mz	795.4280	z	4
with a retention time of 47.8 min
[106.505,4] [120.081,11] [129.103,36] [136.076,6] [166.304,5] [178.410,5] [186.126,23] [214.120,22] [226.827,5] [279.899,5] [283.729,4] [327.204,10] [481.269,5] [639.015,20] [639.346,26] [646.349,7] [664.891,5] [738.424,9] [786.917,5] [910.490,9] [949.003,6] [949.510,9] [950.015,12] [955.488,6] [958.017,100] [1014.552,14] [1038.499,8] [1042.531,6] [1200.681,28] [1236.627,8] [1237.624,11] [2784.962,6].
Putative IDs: {"NVITAFYDNLLPGGQLLIGHSESLHNISR": "90%"}
Calculated monoisotopic mass: 3177.6571 Da
Precursor error: +8.1 ppm
Bonds covered: 9 of 28
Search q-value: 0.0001
From protein: protein-glutamate O-methyltransferase (C3Y92_05190, A0A4P6HNE5)
Location: 247-275
Precursor neutral mass: 3177.683 Da
Order not fixed by the main ion series: N1-V2, T4-F6, Y7-N9, P12-I18, G19-H20, E22-R29
Assigned peaks: 955.488 = y8, 1042.531 = y9, 1236.627 = y11, 958.017 = y18^2, 639.015 = y18^3, 1014.552 = y19^2, 214.120 = b2, 327.204 = b3, 646.349 = b6, 1038.499 = b9, 949.003 = y18-18^2, 949.510 = y18-17^2, 481.269 = b5-18, 186.126 = a2, 120.081 = imm(F), 136.076 = imm(Y), 639.346 = y18^3 M+1, 950.015 = y18-17^2 M+1, 1237.624 = y11 M+1

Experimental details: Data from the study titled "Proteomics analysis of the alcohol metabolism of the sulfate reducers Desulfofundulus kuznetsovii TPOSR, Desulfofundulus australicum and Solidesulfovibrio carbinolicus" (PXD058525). enzyme=trypsin. Acquisition details: instrument Orbitrap Exploris 480, fragmentation HCD.